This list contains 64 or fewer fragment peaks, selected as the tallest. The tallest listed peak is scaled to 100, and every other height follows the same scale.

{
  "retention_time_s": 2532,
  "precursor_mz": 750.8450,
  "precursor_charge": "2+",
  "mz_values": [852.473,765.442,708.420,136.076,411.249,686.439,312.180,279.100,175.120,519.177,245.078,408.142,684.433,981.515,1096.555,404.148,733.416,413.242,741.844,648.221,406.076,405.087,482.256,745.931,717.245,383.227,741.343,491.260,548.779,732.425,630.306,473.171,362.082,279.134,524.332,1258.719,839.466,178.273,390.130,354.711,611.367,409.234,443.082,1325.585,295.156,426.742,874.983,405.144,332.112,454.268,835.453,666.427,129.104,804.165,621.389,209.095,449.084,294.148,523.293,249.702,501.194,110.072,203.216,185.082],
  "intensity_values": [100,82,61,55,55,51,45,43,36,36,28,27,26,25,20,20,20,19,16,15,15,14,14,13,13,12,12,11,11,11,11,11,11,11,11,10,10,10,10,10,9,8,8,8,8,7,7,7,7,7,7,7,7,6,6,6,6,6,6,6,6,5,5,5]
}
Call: MESGDEAAIERHR
Assignment confidence: probable, 90%
Elemental formula: C59H97N21O23S | Monoisotopic mass: 1499.6787 Da | Matched intensity: 27% | From protein: Ribonuclease H2 subunit C (RNASEH2C, Q8TDP1) | Position in protein: 1-13 | Organism: Homo sapiens | Neutral mass: 1499.675 Da
Matched peaks: 175.120 (y1 +R), 312.180 (y2 +H), 852.473 (y7), 426.742 (y7++), 981.515 (y8 +E), 491.260 (y8++), 1096.555 (y9 +D), 548.779 (y9++), 405.144 (b4), 295.156 (y2-NH3), 835.453 (y7-NH3), 482.256 (y8-H2O++), 741.844 (precursor-H2O++), 110.072 (H immonium)

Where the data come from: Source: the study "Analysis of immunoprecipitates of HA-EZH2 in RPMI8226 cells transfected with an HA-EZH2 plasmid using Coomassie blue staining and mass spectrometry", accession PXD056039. The biological material was derived from Homo sapiens. Conditions of this sample: strain: RPMI8226; material: myeloma cell line immunoprecipitate; genotype: transfected with HA-EZH2 plasmid; treatment: anti-HA immunoprecipitation (bait HA-EZH2); extract: anti-HA immunoprecipitate, SDS-PAGE gel band, trypsin digest. Digestion of the proteins employed trypsin. Setup: LTQ Orbitrap, HCD.